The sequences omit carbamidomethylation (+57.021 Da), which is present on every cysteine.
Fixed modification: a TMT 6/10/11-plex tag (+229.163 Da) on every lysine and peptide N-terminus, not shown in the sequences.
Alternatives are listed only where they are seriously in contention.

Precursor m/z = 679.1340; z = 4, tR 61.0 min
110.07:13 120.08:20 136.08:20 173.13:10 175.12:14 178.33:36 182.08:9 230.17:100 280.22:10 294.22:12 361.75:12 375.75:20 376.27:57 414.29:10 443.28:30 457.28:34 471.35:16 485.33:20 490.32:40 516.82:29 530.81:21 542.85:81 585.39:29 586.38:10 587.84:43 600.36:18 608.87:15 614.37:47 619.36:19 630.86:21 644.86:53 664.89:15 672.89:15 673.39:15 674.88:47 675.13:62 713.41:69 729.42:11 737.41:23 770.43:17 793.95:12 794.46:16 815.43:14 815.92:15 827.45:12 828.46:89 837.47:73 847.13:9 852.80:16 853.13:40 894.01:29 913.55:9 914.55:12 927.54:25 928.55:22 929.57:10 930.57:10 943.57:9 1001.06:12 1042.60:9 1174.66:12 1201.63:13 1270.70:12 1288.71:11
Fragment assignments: y1 (376.27), y5^2 (542.85), y6^2 (600.36), y7^2 (664.89), y8^2 (713.41), y9^2 (770.43), y10^2 (827.45), b1^2 (294.22), b2^2 (375.75), b3 (913.55), b3^2 (457.28), b4^2 (530.81), b5 (1174.66), b5^2 (587.84), b6 (1288.71), b6^2 (644.86), b9^2 (815.43), b4-18 (1042.60), b6-18 (1270.70), p-17^4 (674.88), imm. F (120.08), imm. Y (136.08), intact tag (230.17), p-17^4+i (675.13)
Candidate peptides:
* KYYFNNPEDGFFKK [99%]
Error: -0.7 ppm | Backbone bonds with an ion: 10 of 13 | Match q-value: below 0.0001 | Species: Homo sapiens | Precursor neutral mass: 2712.507 Da | Residues the ladder does not order: G10-K13

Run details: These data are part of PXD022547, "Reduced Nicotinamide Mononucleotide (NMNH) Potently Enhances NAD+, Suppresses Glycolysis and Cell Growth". The sample was prepared from Homo sapiens. Digested with trypsin. Mass spectrometer Orbitrap Fusion Lumos, fragmentation HCD.